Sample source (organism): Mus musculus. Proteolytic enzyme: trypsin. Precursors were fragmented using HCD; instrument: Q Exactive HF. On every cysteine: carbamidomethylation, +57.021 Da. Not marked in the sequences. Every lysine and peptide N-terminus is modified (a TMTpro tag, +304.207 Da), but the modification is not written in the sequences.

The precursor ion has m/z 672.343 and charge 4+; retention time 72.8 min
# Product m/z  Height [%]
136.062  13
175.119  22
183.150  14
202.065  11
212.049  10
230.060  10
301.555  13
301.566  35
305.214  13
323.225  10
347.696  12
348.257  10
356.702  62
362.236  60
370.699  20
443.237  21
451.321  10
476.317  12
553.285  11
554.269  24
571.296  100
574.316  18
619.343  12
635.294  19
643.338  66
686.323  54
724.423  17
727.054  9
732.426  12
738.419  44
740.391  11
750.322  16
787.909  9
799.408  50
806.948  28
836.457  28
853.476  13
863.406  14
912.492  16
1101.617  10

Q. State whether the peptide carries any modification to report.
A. Yes. The peptide carries the following: phosphorylation on S4 and oxidation on M19.

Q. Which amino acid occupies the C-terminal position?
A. Arginine (R)

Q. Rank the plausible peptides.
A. GPDS(+79.97)PLLQRPQHLIDQGQM(+15.99)R - firm, 99%

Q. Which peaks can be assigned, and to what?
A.
mz,ion
175.119,y1
305.214,intact tag
362.236,b1
443.237,y4-CH4SO
571.296,y5-CH4SO
574.316,b3
635.294,y5
643.338,b4-H3PO4
686.323,y6-CH4SO
738.419,b11-H3PO4^2
740.391,b5-H3PO4
750.322,y6
799.408,y7-CH4SO
806.948,b12-H3PO4^2
853.476,b6-H3PO4
863.406,y7
912.492,y8-CH4SO

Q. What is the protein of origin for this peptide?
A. Brefeldin A-inhibited guanine nucleotide-exchange protein 3 (Arfgef3, Q3UGY8), residues 2051 to 2070.

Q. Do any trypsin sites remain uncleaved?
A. No.